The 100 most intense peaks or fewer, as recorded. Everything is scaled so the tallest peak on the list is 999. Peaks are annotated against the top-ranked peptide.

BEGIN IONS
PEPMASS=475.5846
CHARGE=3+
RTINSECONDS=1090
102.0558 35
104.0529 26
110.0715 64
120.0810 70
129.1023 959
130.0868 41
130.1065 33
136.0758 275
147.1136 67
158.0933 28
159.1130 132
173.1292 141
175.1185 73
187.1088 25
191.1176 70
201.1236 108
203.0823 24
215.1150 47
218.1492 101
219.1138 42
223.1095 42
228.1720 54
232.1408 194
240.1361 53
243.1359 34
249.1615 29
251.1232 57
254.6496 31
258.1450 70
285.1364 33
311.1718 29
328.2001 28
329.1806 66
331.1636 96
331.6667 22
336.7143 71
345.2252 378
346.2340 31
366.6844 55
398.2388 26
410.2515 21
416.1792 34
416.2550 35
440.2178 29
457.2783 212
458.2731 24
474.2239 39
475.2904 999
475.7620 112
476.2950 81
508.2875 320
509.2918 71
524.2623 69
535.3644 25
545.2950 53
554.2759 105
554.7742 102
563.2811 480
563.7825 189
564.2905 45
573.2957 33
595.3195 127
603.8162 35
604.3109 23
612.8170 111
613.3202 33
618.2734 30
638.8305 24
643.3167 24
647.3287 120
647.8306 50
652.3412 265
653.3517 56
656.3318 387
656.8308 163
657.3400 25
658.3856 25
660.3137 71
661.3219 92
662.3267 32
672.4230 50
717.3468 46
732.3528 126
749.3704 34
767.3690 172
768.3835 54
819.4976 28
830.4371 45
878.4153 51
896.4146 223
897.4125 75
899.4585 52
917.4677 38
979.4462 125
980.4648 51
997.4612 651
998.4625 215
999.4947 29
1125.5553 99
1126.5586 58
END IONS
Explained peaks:
y1 +R	175.1185
y2 +G	232.1408
y3 +L	345.2252
y4 +Y	508.2875
y4(2+)	254.6496
y5 +S	595.3195
y6 +G	652.3412
y7 +D	767.3690
y8 +E	896.4146
y9 +T	997.4612
y10 +K	1125.5553
y10(2+)	563.2811
y11(2+) +V	612.8170
y12(2+) +S	656.3318
b2 +IS	201.1236
b6	658.3856
b8 +DG	830.4371
b9 +S	917.4677
y1-NH3	158.0933
y2-NH3	215.1150
y3-NH3	328.2001
y9-H2O	979.4462
y10-H2O(2+)	554.2759
y11-H2O(2+)	603.8162
y12-H2O(2+)	647.3287
b9-H2O	899.4585
a2	173.1292
int(SV-CO)	159.1130
int(SV)	187.1088
int(VK)	228.1720
int(KTED)	474.2239
imm. E	102.0558
imm. Y	136.0758
y4 M+1	509.2918
y10-H2O(2+) M+1	554.7742
y10(2+) M+1	563.7825
y11(2+) M+1	613.3202
y12-H2O(2+) M+1	647.8306
y12(2+) M+1	656.8308
y8 M+1	897.4125
y9 M+1	998.4625
y10 M+1	1126.5586
Interpretation: ISVKTEDGSYLGR (confidence 99%)
Molecular formula: C61H101N17O22; Precursor mass error: +0.9 ppm; Bond coverage: 12 of 12; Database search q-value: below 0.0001; Species: Akkermansia muciniphila; Neutral mass: 1423.732 Da; Order not shown by the fragments: none

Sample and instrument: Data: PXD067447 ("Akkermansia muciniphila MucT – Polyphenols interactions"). This sample is of Akkermansia muciniphila ATCC BAA-835 origin. Proteolysis: trypsin. Precursors were fragmented using HCD; instrument: Orbitrap Exploris 480.